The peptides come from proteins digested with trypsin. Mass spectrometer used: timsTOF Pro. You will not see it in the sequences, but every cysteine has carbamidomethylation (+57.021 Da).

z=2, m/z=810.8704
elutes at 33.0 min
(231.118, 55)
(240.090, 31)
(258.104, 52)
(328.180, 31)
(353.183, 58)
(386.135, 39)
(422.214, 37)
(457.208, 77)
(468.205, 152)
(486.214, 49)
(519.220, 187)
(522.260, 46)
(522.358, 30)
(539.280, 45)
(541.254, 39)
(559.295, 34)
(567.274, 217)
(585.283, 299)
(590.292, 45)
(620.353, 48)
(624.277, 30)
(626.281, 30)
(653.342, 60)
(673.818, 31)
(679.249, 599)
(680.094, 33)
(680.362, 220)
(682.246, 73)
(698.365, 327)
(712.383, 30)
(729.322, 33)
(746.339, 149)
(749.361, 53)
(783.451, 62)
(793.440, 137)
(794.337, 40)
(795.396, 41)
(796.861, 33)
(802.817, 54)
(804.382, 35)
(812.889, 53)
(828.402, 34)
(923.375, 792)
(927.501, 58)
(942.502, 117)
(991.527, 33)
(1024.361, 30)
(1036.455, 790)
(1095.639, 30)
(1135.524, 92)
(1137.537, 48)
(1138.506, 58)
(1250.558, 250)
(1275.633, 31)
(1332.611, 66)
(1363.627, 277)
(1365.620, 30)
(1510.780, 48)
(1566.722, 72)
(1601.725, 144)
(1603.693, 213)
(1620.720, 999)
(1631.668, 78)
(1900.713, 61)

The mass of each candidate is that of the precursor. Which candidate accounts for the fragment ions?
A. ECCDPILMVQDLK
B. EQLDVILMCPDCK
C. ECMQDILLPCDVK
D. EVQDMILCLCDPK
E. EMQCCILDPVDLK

B = EQLDVILMCPDCK. Ion types: b and y; matched: 1 for A, 13 for B, 1 for C, 2 for D and 1 for E.

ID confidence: 0.99
Assigned peaks: [(923.375, "y7"), (1036.455, "y8"), (679.249, "y5"), (698.365, "b6"), (585.283, "b5"), (1363.627, "y11"), (1250.558, "y10"), (680.362, "b6-18"), (567.274, "b5-18"), (519.220, "y4"), (468.205, "b4-18"), (746.339, "y12^2"), (793.440, "b7-18"), (942.502, "b8"), (1135.524, "y9"), (353.183, "b3-18"), (258.104, "b2"), (486.214, "b4"), (673.818, "y11-17^2")]